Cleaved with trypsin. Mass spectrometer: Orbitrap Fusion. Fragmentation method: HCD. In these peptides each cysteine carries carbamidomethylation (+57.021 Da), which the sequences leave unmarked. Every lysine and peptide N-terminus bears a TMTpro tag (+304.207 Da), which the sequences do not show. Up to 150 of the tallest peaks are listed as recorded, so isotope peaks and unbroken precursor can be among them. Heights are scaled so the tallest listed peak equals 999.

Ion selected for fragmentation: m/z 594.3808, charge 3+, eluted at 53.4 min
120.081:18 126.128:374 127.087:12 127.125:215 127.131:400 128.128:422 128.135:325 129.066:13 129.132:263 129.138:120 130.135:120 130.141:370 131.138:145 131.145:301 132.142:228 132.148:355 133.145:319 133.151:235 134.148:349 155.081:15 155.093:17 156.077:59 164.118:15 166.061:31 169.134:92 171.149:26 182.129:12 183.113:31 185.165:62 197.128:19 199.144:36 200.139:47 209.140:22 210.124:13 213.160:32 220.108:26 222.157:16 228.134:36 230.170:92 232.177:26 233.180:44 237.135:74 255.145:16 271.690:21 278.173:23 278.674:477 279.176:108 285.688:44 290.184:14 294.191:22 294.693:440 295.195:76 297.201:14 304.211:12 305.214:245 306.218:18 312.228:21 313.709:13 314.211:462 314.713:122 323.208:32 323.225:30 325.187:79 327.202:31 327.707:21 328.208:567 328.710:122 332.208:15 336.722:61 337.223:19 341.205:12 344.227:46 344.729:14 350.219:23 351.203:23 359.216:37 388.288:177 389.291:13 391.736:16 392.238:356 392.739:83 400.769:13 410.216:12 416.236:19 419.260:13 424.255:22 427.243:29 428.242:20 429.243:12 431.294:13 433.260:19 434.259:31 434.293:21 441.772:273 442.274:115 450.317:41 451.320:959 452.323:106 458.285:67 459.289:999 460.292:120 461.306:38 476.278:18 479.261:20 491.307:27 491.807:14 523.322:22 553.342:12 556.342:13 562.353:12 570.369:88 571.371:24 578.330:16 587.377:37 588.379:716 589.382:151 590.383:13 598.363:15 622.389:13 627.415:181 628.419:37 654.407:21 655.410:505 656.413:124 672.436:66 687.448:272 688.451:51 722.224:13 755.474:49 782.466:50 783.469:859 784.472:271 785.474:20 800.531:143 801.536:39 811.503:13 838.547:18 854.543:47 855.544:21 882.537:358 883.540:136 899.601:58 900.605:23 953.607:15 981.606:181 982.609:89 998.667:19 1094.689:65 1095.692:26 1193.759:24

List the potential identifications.
PGPVQVVLVHK
Confidence: 0.90

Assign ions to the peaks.
- b2, 459.289
- y1, 451.320
- b5, 783.469
- y2, 588.379
- b4, 655.410
- y2 2+, 294.693
- reporter, 128.128
- reporter, 127.131
- reporter, 126.128
- reporter, 130.141
- b6, 882.537
- reporter, 132.148
- reporter, 134.148
- reporter, 128.135
- reporter, 133.145
- reporter, 131.145
- y3, 687.448
- b5 isotope, 784.472
- reporter, 129.132
- cleaved tag, 305.214
- reporter, 133.151
- reporter, 132.142
- reporter, 127.125
- b7, 981.606
- a4, 627.415
- y2 isotope, 589.382
- reporter, 131.138
- y4, 800.531
- b6 isotope, 883.540
- b4 isotope, 656.413
- reporter, 130.135
- reporter, 129.138
- b2 isotope, 460.292
- y1 isotope, 452.323
- internal-PV-CO, 169.134
- b7 isotope, 982.609
- y2-H2O, 570.369
- internal-PVQ, 325.187
- y2 2+ isotope, 295.195
- internal-VH, 237.135
- b8, 1094.689
- internal-VL-CO, 185.165
- y5, 899.601
- y3 isotope, 688.451
- a5, 755.474
- internal-VQ-CO, 200.139
- a6, 854.543
- y3 2+, 344.227
- y4 isotope, 801.536
- a4 isotope, 628.419
- internal-VV, 199.144
- internal-VQ, 228.134
- internal-VL, 213.160
- internal-VQV, 327.202
- b8 isotope, 1095.692
- internal-VV-CO, 171.149
- b9, 1193.759
- y2-H2O isotope, 571.371
- y5 isotope, 900.605
- internal-LVH, 350.219
- internal-PVQV, 424.255
- internal-PVQVV, 523.322
- internal-VH-CO, 209.140
- internal-VVL, 312.228
- a6 isotope, 855.544
- y1-NH3, 434.293
- b5 2nd isotope, 785.474
- y6, 998.667
- internal-PV, 197.128
- cleaved tag isotope, 306.218
- internal-GP, 155.081
- a7, 953.607
- y3 2+ isotope, 344.729
- y2 2nd isotope, 590.383
- a2, 431.294
- b3, 556.342
- y4 2+, 400.769
- internal-GP-CO, 127.087

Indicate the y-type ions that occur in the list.
y1, y2, y3, y4, y5 and y6.

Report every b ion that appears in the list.
b2, b3, b4, b5, b6, b7, b8 and b9.

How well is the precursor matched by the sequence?
The calculated m/z is 594.3813, so the error is -0.8 ppm.